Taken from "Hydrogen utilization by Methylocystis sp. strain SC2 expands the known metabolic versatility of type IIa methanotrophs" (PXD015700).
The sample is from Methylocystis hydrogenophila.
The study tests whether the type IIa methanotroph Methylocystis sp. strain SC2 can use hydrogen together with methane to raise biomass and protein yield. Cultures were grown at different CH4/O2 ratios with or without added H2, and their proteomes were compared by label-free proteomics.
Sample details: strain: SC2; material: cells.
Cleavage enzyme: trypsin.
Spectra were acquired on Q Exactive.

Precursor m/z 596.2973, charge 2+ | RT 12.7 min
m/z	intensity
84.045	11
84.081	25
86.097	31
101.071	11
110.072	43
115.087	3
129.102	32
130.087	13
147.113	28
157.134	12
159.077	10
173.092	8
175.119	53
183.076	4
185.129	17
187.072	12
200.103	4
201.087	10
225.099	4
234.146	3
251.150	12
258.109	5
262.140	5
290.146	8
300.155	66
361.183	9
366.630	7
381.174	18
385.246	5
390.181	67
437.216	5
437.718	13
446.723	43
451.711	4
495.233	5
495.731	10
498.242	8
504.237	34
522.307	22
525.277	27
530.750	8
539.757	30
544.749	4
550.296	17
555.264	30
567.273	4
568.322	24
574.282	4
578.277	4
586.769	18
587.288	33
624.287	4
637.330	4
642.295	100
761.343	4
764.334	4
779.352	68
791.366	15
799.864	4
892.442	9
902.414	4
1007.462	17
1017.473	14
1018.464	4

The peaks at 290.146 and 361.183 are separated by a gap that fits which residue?
Taking the difference yields 71.037, in agreement with alanine (A), residue mass 71.037.

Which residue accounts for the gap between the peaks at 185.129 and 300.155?
Subtraction gives 115.026, which matches the residue mass of aspartate (D) (115.027).

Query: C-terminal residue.
R (arginine).

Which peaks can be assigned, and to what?
86.10 → Imm-L/I
110.07 → Imm-H
157.13 → a2
159.08 → int(AD-CO)
175.12 → y1
185.13 → b2
187.07 → int(AD)
225.10 → int(HS)
251.15 → int(LH)
290.15 → y2
300.16 → b3
361.18 → y3
381.17 → y7-H2O(2+)
390.18 → y7(2+)
437.22 → int(ADLH)
437.72 → y8-H2O(2+)
446.72 → y8(2+)
495.23 → y9-H2O(2+)
498.24 → y4
504.24 → y9(2+)
522.31 → a5
530.75 → y10-H2O(2+)
539.76 → y10(2+)
550.30 → b5
555.26 → y5
587.29 → p-H2O(2+)
624.29 → y6-H2O
637.33 → b6
642.30 → y6
761.34 → y7-H2O
779.35 → y7
892.44 → y8
1007.46 → y9
1017.47 → b10

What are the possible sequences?
LADLHSGHADR - 0.99

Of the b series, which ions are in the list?
b2, b3, b5, b6 and b10.